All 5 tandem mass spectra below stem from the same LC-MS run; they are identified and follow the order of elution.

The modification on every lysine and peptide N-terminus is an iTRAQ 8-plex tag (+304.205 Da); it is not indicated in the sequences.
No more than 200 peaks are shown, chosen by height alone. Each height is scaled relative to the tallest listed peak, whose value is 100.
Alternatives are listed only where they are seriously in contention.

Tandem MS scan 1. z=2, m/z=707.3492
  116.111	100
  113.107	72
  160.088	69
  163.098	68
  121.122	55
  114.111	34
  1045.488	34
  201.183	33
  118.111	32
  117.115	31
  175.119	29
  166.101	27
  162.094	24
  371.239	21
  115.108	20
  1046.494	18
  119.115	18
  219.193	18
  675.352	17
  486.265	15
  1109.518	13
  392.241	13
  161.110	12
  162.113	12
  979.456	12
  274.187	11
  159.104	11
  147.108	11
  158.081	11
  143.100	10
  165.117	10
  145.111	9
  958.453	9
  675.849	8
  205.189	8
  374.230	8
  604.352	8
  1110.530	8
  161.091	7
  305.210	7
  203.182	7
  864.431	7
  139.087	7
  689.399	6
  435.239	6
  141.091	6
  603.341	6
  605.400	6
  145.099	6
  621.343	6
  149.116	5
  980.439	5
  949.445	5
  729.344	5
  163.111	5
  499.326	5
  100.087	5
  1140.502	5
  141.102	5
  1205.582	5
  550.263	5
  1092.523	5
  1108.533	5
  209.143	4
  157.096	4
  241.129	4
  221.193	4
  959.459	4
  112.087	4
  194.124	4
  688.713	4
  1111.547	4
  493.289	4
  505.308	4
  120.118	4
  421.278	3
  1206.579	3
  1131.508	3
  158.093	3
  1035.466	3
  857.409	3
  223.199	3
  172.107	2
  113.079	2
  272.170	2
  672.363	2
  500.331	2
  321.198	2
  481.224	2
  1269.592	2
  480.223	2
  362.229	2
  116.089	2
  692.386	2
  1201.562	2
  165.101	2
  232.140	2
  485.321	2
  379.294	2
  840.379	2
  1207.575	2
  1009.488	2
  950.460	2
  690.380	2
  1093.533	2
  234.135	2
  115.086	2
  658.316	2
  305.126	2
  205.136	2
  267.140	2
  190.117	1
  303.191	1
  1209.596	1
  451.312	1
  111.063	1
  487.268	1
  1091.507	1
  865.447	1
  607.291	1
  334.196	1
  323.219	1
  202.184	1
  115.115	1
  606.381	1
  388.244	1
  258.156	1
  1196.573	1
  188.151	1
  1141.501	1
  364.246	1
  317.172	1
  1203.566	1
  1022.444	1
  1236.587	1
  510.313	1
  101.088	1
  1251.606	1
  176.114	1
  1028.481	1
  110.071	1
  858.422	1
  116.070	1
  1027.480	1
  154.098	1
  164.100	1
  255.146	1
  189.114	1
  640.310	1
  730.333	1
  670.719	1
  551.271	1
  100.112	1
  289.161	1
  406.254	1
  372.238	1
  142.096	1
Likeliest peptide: STQAGDDLM(+15.99)R
Chance of being right: 90%
Other contenders: none found
Molecular formula: C49[13C]7H96N17[15N]O22S
Neutral mass: 1412.684 Da
Order not shown by the fragments: G5-D6
Identified fragments: y1 (175.12); y3 (435.24); y4 (550.26); y9 (1022.44); b1 (392.24); b2 (493.29); b3 (621.34); b4 (692.39); b6 (864.43); b7 (979.46); b8 (1092.52); y1-NH3 (158.09); y2-CH4SO (258.16); y2-NH3 (305.13); y3-CH4SO (371.24); y4-CH4SO (486.27); y6-CH4SO (658.32); y7-CH4SO (729.34); y8-CH4SO (857.41); y9-CH4SO (958.45); b3-H2O (603.34); b4-NH3 (675.35); a1 (364.25); imm(R-NH3) (112.09); tag ion (305.21); tag reporter (113.11); tag reporter (114.11); tag reporter (115.11); tag reporter (115.12); tag reporter (116.11); tag reporter (117.12); tag reporter (118.11); tag reporter (119.12); tag reporter (120.12); tag reporter (121.12); y3-CH4SO 13C (372.24); y4-CH4SO 13C (487.27); y4 13C (551.27); y9-CH4SO 13C (959.46); b8 13C (1093.53)

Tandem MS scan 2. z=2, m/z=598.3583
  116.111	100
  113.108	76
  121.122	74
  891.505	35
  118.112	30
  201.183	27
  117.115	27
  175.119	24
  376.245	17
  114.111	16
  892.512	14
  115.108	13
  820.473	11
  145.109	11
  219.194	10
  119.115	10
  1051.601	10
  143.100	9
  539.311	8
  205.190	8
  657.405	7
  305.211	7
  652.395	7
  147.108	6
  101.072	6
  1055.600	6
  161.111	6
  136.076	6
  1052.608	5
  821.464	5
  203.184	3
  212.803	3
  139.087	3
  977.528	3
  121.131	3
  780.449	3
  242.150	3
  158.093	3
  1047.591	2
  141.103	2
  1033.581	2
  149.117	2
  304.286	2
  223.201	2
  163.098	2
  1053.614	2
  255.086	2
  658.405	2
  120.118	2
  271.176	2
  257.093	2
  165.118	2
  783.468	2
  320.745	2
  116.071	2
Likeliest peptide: AYLQQIR
Chance of being right: 95%
Other contenders: none found
Molecular formula: C47[13C]7H90N15[15N]O14
Organism: Acanthochromis polyacanthus
Neutral mass: 1194.702 Da
Order not shown by the fragments: Q5-I6
Identified fragments: y1 (175.12); y5 (657.41); y6 (820.47); b1 (376.25); b2 (539.31); b3 (652.40); b4 (780.45); y1-NH3 (158.09); y2-NH3 (271.18); b5-NH3 (891.51); internal-LQ (242.15); imm(Q) (101.07); imm(Y) (136.08); tag ion (305.21); tag reporter (113.11); tag reporter (114.11); tag reporter (115.11); tag reporter (116.11); tag reporter (117.12); tag reporter (118.11); tag reporter (119.12); tag reporter (120.12); tag reporter (121.12); y5 13C (658.41); b5-NH3 13C (892.51)

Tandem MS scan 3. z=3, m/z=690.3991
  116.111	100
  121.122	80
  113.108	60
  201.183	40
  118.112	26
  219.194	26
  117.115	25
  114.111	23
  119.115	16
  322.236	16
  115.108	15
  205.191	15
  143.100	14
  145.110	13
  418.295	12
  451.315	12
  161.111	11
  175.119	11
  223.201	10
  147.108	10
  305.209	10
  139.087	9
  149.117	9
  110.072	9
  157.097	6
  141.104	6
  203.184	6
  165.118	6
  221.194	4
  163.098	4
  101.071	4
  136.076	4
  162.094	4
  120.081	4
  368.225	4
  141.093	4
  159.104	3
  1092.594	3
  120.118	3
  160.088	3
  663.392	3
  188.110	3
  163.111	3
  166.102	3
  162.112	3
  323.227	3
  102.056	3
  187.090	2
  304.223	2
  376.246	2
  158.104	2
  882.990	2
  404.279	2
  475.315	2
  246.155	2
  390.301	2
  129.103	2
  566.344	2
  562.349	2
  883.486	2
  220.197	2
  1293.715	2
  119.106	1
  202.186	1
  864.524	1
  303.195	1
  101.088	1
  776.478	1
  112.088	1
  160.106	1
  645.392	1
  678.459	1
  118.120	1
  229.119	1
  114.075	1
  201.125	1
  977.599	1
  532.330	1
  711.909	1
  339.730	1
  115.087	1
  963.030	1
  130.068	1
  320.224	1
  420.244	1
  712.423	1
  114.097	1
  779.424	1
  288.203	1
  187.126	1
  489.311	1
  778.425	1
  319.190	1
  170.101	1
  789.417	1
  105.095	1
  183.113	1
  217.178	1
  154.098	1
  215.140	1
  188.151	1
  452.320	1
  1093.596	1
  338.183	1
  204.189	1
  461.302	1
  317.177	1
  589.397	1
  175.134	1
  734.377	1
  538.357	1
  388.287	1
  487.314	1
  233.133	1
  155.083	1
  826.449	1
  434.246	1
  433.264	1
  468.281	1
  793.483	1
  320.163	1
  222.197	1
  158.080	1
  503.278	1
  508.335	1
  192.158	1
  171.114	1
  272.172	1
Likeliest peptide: LGSTLNSDLADKAR
Chance of being right: 90%
Other contenders: none found
Molecular formula: C74[13C]14H153N25[15N]2O29
Neutral mass: 2068.175 Da
Order not shown by the fragments: N6-D8
Identified fragments: y1 (175.12); y2 (246.16); y3 (678.46); y3 2+ (339.73); y4 (793.48); y5 (864.52); y6 (977.60); y6 2+ (489.31); y9 (1293.72); y13 2+ (826.45); b1 (418.30); b2 (475.32); b3 (562.35); b4 (663.39); b5 (776.48); b8 (1092.59); y12-NH3 2+ (789.42); b4-H2O (645.39); a1 (390.30); imm(R-NH3) (112.09); tag ion (305.21); tag reporter (113.11); tag reporter (114.11); tag reporter (115.11); tag reporter (116.11); tag reporter (117.12); tag reporter (118.11); tag reporter (118.12); tag reporter (119.11); tag reporter (119.12); tag reporter (120.12); tag reporter (121.12); b8 13C (1093.60)

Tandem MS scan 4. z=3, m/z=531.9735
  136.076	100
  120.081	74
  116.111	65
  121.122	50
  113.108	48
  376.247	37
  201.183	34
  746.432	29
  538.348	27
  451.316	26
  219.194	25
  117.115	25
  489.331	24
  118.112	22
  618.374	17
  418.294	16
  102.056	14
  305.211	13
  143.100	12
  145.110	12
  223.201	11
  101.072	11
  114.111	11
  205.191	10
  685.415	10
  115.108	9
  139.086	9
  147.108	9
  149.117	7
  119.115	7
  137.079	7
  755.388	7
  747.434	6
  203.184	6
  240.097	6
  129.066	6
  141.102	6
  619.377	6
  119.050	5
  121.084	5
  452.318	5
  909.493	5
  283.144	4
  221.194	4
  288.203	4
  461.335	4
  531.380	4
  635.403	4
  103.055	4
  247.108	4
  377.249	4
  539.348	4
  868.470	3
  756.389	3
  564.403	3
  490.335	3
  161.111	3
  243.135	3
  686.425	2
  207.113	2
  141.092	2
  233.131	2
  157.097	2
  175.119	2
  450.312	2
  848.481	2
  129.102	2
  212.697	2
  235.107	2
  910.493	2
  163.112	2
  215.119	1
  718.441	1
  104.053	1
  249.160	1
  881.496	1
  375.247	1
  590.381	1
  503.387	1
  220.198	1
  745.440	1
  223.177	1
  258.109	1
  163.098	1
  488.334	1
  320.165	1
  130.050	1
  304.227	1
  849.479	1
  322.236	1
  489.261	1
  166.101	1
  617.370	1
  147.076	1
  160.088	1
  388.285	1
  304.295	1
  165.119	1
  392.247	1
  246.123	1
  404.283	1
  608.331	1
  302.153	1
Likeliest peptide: ALEQYFSK
Chance of being right: 99%
Other contenders: none found
Molecular formula: C60[13C]14H116N16[15N]2O20
Organism: Acanthochromis polyacanthus
Neutral mass: 1592.899 Da
Order not shown by the fragments: none
Identified fragments: y1 (451.32); y2 (538.35); y3 (685.42); y4 (848.48); b1 (376.25); b2 (489.33); b3 (618.37); b4 (746.43); b5 (909.49); a2 (461.34); a3 (590.38); a4 (718.44); a5 (881.50); internal-FS-CO (207.11); internal-FS (235.11); internal-EQ-H2O (240.10); internal-LE (243.14); internal-EQ (258.11); imm(Q) (101.07); imm(E) (102.06); imm(Y) (136.08); tag ion (305.21); tag reporter (113.11); tag reporter (114.11); tag reporter (115.11); tag reporter (116.11); tag reporter (117.12); tag reporter (118.11); tag reporter (119.12); tag reporter (121.12); imm(Y) 13C (137.08); b1 13C (377.25); y1 13C (452.32); b2 13C (490.34); y2 13C (539.35); b3 13C (619.38); b4 13C (747.43); y4 13C (849.48); b5 13C (910.49)

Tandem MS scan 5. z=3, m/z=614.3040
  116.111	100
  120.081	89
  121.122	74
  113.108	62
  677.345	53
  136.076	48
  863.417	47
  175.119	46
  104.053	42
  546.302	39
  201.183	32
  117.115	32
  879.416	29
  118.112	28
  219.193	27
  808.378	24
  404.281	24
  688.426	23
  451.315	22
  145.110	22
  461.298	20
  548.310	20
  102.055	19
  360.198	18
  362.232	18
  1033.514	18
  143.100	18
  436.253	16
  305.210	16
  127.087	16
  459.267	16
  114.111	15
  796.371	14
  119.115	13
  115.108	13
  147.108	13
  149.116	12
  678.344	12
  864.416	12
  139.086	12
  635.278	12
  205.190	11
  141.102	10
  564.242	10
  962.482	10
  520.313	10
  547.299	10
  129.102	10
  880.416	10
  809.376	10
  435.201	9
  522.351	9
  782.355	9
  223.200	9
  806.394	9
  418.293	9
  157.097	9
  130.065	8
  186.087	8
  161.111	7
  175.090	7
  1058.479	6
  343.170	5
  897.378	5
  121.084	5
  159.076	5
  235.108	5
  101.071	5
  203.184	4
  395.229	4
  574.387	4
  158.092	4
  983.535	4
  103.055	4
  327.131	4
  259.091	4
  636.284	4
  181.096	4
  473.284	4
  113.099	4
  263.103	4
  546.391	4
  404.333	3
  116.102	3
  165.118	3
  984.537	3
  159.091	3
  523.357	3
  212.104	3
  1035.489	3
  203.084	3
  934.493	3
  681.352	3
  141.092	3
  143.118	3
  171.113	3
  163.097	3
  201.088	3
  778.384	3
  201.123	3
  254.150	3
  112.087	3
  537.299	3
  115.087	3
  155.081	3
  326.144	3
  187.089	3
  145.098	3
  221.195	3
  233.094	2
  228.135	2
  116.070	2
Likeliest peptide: GWEEGVAMMSVGQR
Chance of being right: 99%
Other contenders: none found
Molecular formula: C71[13C]7H125N22[15N]O24S2
Organism: Acanthochromis polyacanthus
Neutral mass: 1839.890 Da
Order not shown by the fragments: G12-Q13
Identified fragments: y1 (175.12); y3 (360.20); y4 (459.27); y5 (546.30); y7 (808.38); y8 (879.42); y10 (1035.49); b1 (362.23); b2 (548.31); b3 (677.35); b4 (806.39); b5 (863.42); b6 (962.48); b7 (1033.51); y1-NH3 (158.09); y3-NH3 (343.17); a2 (520.31); a6 (934.49); internal-GV-CO (129.10); internal-VA-CO (143.12); internal-GV (157.10); internal-VA (171.11); internal-AM-CO (175.09); internal-GQ (186.09); internal-AM (203.08); internal-GVA (228.14); internal-EE (259.09); imm(Q) (101.07); imm(E) (102.06); imm(M) (104.05); imm(R-NH3) (112.09); imm(W) (159.09); tag ion (305.21); tag reporter (113.11); tag reporter (114.11); tag reporter (115.11); tag reporter (116.10); tag reporter (116.11); tag reporter (117.12); tag reporter (118.11); tag reporter (119.12); tag reporter (121.12); internal-GQ 13C (187.09); b3 13C (678.34); y7 13C (809.38); b5 13C (864.42); y8 13C (880.42)

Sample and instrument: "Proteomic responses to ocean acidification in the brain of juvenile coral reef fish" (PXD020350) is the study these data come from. Derived from Acanthochromis polyacanthus. The study examines how elevated CO2 (short-term, long-term developmental and inter-generational exposure) affects the brain proteome of 5-week-old juvenile spiny damselfish whose parents were either behaviourally sensitive or tolerant to elevated CO2. Pools of three brains per treatment and parental phenotype were labelled with iTRAQ 8-plex, giving two experiments (two family lines) each mixing four CO2 treatments for two parental phenotypes. The sample: material: whole brain; time: juvenile, 5 weeks old; extract: protein, tryptic peptides, SCX fractionated; mixed channels: control and elevated CO2 (short-term, long-term, inter-generational) for sensitive and tolerant parental phenotypes. Proteolysis was carried out with trypsin. Instrument used: Q Exactive HF.